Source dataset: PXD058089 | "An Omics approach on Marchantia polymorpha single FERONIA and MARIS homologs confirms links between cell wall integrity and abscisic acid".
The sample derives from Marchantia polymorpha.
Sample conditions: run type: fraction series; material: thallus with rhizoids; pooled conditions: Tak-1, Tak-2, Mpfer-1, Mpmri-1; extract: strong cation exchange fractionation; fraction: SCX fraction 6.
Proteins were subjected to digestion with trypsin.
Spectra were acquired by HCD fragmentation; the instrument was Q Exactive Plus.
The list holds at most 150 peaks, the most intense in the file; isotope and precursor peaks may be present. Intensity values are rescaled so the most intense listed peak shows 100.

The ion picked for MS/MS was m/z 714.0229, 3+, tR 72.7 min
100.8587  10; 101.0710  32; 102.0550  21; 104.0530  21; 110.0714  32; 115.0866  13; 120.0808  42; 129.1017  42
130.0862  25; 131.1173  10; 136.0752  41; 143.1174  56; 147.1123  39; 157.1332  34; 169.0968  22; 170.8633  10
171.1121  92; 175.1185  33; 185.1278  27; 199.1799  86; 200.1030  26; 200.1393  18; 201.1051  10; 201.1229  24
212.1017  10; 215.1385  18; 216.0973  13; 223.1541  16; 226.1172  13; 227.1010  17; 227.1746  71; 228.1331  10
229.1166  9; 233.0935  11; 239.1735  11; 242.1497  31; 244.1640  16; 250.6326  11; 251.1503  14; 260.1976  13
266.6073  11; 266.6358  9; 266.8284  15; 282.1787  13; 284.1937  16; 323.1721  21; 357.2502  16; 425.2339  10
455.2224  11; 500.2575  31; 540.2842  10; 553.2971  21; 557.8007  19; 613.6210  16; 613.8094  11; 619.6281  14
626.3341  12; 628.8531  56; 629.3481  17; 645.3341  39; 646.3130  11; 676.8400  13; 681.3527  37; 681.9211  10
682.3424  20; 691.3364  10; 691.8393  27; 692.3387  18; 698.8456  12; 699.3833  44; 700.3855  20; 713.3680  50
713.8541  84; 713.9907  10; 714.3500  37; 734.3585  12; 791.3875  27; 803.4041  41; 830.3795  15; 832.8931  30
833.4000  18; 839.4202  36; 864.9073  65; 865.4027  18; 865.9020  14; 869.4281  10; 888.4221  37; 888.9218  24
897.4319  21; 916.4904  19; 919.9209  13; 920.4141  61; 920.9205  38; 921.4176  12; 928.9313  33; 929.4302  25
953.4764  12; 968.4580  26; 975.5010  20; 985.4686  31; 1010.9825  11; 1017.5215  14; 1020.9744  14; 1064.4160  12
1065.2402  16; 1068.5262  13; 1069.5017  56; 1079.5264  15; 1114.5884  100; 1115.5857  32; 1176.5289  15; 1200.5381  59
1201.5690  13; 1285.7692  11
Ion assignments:
imm(Q): 101.07
imm(E): 102.06
imm(M): 104.05
imm(H): 110.07
a2: 143.12
b2: 171.11
y1: 175.12
b3: 284.19
y5(2+): 323.17
y9-H2O(2+): 500.26
y10(2+): 557.80
y11(2+): 626.33
y5: 645.33
y12(2+): 676.84
y13(2+): 734.36
y14(2+): 791.39
y7: 803.40
y15(2+): 864.91
y15(2+) isotope: 865.40
y15(2+) 2nd isotope: 865.90
y8: 916.49
y16-H2O(2+): 919.92
y16-NH3(2+): 920.41
y16-NH3(2+) isotope: 920.92
y16-NH3(2+) 2nd isotope: 921.42
y16(2+): 928.93
y16(2+) isotope: 929.43
y17-CH4SO(2+): 953.48
y17(2+): 985.47
y9: 1017.52
y18(2+): 1020.97
y10: 1114.59
y10 isotope: 1115.59
Candidate sequences:
- VAIQM[Oxidation]NDTHPTLSAPELMR, probability 0.99
Modified residues: oxidation on M5; Molecular formula: C90H150N26O30S2; Cleavages seen: 14 of 18; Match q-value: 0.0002; Protein match: Alpha-1,4 glucan phosphorylase (AXG93_4145s1050, A0A176WM91); Residues: 397-415; Order not fixed by the main ion series: S13-A14, P15-M18